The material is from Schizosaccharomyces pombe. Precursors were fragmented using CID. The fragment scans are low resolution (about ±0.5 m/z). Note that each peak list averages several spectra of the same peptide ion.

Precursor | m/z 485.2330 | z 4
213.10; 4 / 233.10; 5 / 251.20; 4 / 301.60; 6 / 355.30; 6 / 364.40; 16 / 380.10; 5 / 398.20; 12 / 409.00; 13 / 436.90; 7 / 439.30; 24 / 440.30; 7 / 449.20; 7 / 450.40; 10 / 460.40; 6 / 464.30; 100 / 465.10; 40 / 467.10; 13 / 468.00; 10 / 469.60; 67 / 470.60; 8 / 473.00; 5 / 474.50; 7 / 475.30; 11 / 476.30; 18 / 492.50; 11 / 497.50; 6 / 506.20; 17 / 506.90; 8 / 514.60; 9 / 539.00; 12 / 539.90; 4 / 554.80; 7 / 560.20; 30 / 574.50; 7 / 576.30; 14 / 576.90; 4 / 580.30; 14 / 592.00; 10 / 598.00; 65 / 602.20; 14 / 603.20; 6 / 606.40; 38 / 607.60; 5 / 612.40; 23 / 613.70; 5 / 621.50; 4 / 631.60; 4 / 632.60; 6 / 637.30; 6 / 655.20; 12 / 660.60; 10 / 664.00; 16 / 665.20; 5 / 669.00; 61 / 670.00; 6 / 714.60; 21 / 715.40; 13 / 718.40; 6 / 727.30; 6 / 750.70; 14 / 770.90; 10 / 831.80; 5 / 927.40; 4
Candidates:
1. FLHITDM[Oxidation]HPDIYYEK (confident, 99%)
Elemental formula: C90H128N20O26S | Monoisotopic mass: 1936.9029 Da | Backbone bonds with an ion: 10 of 14 | Order not fixed by the main ion series: F1-L2, M7-H8, Y13-K15
Fragment assignments: 233.10: a2, 364.40: b6^2, 398.20: b3, 439.30: y3, 440.30: y3 M+1, 464.30: y7^2, 506.20: b8^2, 514.60: y12^3, 554.80: b9^2, 560.20: y13^3, 598.00: b14^3 or y14^3, 602.20: y4, 603.20: y4 M+1, 606.40: y9^2, 612.40: b5, 664.00: y10^2, 669.00: b11^2, 714.60: y11^2, 715.40: y5, 750.70: b12^2, 770.90: y12^2, 927.40: y7